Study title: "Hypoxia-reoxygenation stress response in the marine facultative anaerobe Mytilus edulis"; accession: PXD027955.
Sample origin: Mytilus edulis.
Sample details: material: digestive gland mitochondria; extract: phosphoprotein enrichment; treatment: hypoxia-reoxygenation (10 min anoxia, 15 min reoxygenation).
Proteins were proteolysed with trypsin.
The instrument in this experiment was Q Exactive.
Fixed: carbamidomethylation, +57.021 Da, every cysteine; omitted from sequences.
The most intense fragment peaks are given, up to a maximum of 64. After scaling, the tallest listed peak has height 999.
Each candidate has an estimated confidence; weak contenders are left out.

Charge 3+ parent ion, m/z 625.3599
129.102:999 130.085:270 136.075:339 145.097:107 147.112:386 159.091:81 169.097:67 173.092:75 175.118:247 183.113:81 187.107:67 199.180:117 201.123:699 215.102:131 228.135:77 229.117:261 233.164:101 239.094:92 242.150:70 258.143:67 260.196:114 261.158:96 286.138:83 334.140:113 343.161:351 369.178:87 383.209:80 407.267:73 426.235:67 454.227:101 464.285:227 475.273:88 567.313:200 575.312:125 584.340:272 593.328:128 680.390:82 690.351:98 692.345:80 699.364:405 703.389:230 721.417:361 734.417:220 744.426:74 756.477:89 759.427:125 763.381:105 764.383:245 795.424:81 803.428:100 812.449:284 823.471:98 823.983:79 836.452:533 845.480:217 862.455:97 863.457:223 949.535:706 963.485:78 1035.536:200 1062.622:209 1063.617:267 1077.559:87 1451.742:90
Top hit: DLKLDNLLLDKEGFLK (confidence 98%)
PTMs: none
Molecular formula: C86H144N20O26
Source protein: protein kinase C (MEDL_14788, A0A8S3QU17)
Location: 690-705
Measured neutral mass: 1873.058 Da
Residues the ladder does not order: D1-L2, L4-N6
Assigned peaks: 129.102 is y1-18 | 130.085 is y1-17 | 147.112 is y1 | 201.123 is a2 | 228.135 is NL internal | 229.117 is b2 | 233.164 is FL-28 internal | 258.143 is KE internal | 260.196 is y2 | 261.158 is FL internal | 334.140 is EGF internal | 343.161 is LDN internal | 407.267 is y3 | 464.285 is y4 | 475.273 is y8^2 | 567.313 is b5-18 | 575.312 is y5-18 | 593.328 is y5 | 699.364 is b6 | 721.417 is y6 | 734.417 is b13^2 | 759.427 is y13^2 | 795.424 is b7-17 | 812.449 is b7 | 823.471 is y14^2 | 836.452 is y7 | 949.535 is y8 | 1062.622 is y9 | 1063.617 is y9 iso1